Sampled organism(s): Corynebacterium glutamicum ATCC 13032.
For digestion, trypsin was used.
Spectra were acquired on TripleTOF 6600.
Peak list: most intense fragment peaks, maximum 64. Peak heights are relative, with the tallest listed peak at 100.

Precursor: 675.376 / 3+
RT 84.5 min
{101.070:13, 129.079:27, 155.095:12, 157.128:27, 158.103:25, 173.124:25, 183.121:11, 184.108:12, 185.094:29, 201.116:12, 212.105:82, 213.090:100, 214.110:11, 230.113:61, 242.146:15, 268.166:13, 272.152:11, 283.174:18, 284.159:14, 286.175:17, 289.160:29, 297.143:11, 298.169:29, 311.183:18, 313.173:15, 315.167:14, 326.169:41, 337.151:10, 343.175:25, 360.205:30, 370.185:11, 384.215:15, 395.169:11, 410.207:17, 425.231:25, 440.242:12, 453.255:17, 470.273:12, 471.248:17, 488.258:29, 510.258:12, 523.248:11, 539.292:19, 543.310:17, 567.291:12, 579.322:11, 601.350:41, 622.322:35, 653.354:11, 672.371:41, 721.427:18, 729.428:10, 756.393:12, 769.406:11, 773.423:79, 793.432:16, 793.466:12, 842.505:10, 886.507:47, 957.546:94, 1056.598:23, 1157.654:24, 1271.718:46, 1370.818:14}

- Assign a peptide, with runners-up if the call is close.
  GATVPDIVNTVAITAIQAGGR
Confidence in the match: secure

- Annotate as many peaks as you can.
  289.160: y3
360.205: y4
488.258: y5
601.350: y6
672.371: y7
773.423: y8
886.507: y9
957.546: y10
1056.598: y11
1157.654: y12
1271.718: y13
230.113: b3
343.175: y4-NH3
756.393: y8-NH3
470.273: y10-H2O++
212.105: b3-H2O
523.248: b6-H2O
101.070: a2
268.166: internal AIT-H2O
286.175: internal AIT
315.167: internal VNT
326.169: internal PDI

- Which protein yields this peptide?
  Phosphate acetyltransferase (pta, P77844), residues 308 to 328.